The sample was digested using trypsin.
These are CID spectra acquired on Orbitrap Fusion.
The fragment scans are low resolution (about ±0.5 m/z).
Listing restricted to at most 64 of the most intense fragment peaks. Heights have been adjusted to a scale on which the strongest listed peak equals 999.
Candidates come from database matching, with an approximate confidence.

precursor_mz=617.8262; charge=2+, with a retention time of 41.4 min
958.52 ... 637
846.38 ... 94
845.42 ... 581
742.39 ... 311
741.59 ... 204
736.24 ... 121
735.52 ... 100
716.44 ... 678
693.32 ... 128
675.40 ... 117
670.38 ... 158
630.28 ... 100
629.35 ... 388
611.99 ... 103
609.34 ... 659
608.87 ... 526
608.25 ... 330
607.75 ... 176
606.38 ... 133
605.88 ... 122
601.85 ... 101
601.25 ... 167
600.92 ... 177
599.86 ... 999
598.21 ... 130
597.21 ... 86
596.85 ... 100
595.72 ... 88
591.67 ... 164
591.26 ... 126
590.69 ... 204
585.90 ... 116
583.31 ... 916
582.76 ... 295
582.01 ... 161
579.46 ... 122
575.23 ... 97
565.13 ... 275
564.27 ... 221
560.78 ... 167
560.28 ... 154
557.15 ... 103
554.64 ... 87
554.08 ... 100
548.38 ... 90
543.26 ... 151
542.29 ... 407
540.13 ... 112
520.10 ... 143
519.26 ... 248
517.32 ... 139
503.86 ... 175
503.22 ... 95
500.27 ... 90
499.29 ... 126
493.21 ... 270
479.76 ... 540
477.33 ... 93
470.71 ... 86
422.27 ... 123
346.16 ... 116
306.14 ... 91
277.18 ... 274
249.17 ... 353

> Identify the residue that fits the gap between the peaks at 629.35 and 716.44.
The interval measures 87.09 and matches serine (S), residue mass 87.03.

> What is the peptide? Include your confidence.
1. YLIESSPVGNR | 99%

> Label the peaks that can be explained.
716.44 y7
958.52 y9
845.42 y8
479.76 y9(2+)
608.87 precursor-H2O(2+)
542.29 y5
629.35 y6
249.17 a2
277.18 b2
519.26 b4
543.26 y5 M+1
606.38 b5
693.32 b6
675.40 b6-H2O
346.16 y3
630.28 y6 M+1
846.38 y8 M+1